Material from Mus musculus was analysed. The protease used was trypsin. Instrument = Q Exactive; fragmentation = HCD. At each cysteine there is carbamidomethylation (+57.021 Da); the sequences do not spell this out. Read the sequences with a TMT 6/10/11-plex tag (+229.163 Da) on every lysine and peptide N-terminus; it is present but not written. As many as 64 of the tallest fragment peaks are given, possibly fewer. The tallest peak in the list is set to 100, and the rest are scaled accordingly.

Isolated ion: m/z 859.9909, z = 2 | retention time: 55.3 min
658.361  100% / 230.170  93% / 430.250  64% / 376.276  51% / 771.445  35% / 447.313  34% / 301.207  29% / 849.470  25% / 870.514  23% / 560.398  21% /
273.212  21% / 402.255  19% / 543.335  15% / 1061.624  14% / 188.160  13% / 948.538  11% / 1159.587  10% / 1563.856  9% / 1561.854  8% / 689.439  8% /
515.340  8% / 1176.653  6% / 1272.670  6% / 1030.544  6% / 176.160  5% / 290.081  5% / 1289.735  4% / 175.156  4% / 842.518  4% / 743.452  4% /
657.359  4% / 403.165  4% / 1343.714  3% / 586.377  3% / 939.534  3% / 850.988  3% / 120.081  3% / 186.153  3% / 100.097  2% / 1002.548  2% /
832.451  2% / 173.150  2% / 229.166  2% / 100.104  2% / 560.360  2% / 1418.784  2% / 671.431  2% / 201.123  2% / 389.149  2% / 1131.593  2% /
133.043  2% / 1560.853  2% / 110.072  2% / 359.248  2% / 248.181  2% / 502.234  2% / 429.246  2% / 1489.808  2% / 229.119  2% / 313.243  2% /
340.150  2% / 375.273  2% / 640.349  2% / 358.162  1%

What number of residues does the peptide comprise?
11 amino acid residues.

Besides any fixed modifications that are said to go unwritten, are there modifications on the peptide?
Modifications to report: none.

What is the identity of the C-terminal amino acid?
K, that is, lysine.

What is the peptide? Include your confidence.
AEIDLVCELAK (high)

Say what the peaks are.
imm. C(cam) = 133.043 | int(ID-CO) = 201.123 | int(ID) = 229.119 | intact tag = 230.170 | a1 = 273.212 | int(CE) = 290.081 | b1 = 301.207 | int(EID-H2O) = 340.150 | int(EID) = 358.162 | y1-NH3 = 359.248 | y1 = 376.276 | int(VCE) = 389.149 | a2 = 402.255 | int(CEL) = 403.165 | b2 = 430.250 | y2 = 447.313 | int(LVCE) = 502.234 | a3 = 515.340 | b3 = 543.335 | y3 = 560.398 | b4-H2O = 640.349 | b4 = 658.361 | y4-H2O = 671.431 | y4 = 689.439 | a5 = 743.452 | b5 = 771.445 | y5-NH3 = 832.451 | a6 = 842.518 | y5 = 849.470 | parent-H2O^2+ = 850.988 | b6 = 870.514 | y6 = 948.538 | a7 = 1002.548 | b7 = 1030.544 | y7 = 1061.624 | a8 = 1131.593 | b8 = 1159.587 | y8 = 1176.653 | b9 = 1272.670 | y9 = 1289.735 | b10 = 1343.714 | y10 = 1418.784

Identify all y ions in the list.
y1, y2, y3, y4, y5, y6, y7, y8, y9 and y10.